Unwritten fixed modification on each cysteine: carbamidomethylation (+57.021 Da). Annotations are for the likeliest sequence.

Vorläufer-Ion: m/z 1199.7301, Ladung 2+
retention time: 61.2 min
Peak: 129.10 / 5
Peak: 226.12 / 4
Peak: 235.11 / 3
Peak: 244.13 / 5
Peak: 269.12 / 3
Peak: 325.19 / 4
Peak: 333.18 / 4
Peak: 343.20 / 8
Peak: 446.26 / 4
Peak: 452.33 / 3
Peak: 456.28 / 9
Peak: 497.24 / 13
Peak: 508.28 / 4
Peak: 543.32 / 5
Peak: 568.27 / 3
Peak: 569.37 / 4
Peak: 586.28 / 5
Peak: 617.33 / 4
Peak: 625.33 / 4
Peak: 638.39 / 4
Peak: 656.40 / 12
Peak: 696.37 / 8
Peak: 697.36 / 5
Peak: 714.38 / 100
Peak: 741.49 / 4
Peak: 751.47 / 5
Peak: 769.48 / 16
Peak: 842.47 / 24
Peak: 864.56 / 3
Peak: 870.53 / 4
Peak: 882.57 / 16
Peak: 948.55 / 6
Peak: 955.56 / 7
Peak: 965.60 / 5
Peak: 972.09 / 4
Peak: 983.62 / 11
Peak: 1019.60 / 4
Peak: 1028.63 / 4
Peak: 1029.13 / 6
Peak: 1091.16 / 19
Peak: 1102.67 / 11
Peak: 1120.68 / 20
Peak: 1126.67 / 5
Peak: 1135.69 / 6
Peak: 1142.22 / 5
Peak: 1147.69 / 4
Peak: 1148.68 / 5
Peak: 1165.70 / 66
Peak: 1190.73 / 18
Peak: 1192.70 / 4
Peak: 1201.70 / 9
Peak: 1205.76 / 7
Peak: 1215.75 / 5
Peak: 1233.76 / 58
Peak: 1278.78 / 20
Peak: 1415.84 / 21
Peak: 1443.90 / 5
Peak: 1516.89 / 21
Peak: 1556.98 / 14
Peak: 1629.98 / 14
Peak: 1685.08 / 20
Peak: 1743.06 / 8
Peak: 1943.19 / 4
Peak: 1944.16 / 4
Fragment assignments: {"333.18": "y(3) +DAK", "446.26": "y(4) +L", "617.33": "y(6) +GN", "714.38": "y(7) +P", "842.47": "y(8) +K", "955.56": "y(9) +L", "1165.70": "y(11) +PL", "1278.78": "y(12) +L", "1415.84": "y(13) +H", "1516.89": "y(14) +T", "1629.98": "y(15) +L", "1743.06": "y(16) +L", "972.09": "y(18)^2+ +SL", "1028.63": "y(19)^2+ +I", "1142.22": "y(21)^2+ +KV", "244.13": "b(2) +DK", "343.20": "b(3) +V", "456.28": "b(4) +I", "543.32": "b(5) +S", "656.40": "b(6) +L", "769.48": "b(7) +L", "882.57": "b(8) +L", "983.62": "b(9) +T", "1120.68": "b(10) +H", "1233.76": "b(11) +L", "1443.90": "b(13) +PL", "1556.98": "b(14) +L", "1685.08": "b(15) +K", "1091.16": "b(20)^2+", "1126.67": "b(21)^2+ +A", "129.10": "y(1)-H2O", "696.37": "y(7)-H2O", "1147.69": "y(11)-H2O", "226.12": "b(2)-H2O", "325.19": "b(3)-H2O", "638.39": "b(6)-H2O", "751.47": "b(7)-H2O", "864.56": "b(8)-H2O", "965.60": "b(9)-H2O", "1102.67": "b(10)-H2O", "1215.75": "b(11)-H2O", "741.49": "a(7)", "1205.76": "a(11)", "1190.73": "prec-H2O^2+", "269.12": "int. PGN", "452.33": "int. PLLK", "497.24": "int. PGNLD", "568.27": "int. PGNLDA", "1029.13": "y(19)^2+ 13C"}
Putative IDs:
- DKVISLLLTHLPLLKPGNLDAK - 99%
Chemical formula: C111H192N28O30; Calculated mass: 2397.4359 Da; Mass error: +4.1 ppm; From protein: Protein Smaug homolog 1 (SAMD4A, Q9UPU9); Location: 77-98; Taxon: Homo sapiens; Observed mass: 2397.446 Da; Residues the ladder does not order: P12-L13, G17-N18

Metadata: The biological source of the sample is Homo sapiens. Digestion of the proteins employed trypsin. Method used for fragmentation: HCD.